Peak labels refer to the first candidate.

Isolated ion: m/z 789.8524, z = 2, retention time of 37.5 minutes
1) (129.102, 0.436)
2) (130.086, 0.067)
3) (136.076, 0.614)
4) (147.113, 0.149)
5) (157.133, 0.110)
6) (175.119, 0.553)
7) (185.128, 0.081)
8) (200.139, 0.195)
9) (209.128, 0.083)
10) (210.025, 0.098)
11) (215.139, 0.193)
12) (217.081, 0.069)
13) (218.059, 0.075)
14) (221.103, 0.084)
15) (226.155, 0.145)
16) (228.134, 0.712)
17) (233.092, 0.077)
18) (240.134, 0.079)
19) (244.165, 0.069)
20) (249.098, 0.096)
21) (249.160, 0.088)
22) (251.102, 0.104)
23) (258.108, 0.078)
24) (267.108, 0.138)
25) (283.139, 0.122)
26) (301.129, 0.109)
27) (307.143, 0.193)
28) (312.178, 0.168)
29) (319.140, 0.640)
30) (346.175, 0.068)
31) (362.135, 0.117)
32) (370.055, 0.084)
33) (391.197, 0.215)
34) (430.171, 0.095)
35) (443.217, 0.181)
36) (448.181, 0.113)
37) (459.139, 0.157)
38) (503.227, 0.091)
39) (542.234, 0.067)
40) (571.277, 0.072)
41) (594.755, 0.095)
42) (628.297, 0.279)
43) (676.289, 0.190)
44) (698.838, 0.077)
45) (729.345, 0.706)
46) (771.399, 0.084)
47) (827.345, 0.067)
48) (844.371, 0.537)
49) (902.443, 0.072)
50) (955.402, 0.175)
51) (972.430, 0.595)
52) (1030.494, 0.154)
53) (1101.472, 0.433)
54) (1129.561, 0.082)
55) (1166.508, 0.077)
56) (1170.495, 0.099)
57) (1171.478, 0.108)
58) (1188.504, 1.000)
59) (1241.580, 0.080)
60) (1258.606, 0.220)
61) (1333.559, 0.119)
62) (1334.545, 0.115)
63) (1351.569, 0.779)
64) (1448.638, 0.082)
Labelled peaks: 175.119 y1 +R, 312.178 y2 +H, 443.217 y3 +M, 571.277 y4 +Q, 628.297 y5 +G, 729.345 y6 +T, 844.371 y7 +D, 972.430 y8 +Q, 1101.472 y9 +E, 1188.504 y10 +S, 594.755 y10++, 1351.569 y11 +Y, 676.289 y11++, 228.134 b2 +(carb)-AI, 391.197 b3 +Y, 827.345 y7-NH3, 955.402 y8-NH3, 542.234 y9-H2O++, 1170.495 y10-H2O, 1171.478 y10-NH3, 1333.559 y11-H2O, 1334.545 y11-NH3, 200.139 a2, 217.081 internal SE, 233.092 internal YS-H2O, 251.102 internal YS, 258.108 internal EQ, 136.076 imm. Y
Proposed sequence: (carb)-AIYSEQDTGQMHR - 99%
Mods: carbamylation on the N-terminus; Molecular formula: C64H99N21O24S; Mass error: +0.6 ppm; Explained intensity: 64%; Backbone bonds with an ion: 11 of 12; From protein: Pyruvate carboxylase, mitochondrial (PC, P11498); Location: 65-77; Taxon: Homo sapiens; Neutral mass: 1577.690 Da

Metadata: Organism: Homo sapiens. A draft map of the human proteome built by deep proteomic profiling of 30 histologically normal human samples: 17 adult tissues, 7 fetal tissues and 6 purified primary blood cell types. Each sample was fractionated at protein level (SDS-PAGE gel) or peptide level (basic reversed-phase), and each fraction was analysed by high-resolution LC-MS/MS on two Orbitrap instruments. Sample details: clinical group: histologically normal; time: fetal; material: liver; extract: basic reversed-phase peptide fractionation; method: basic reversed-phase fractionation, LTQ Orbitrap Elite; fraction: 06. For these spectra the fragmentation method was HCD.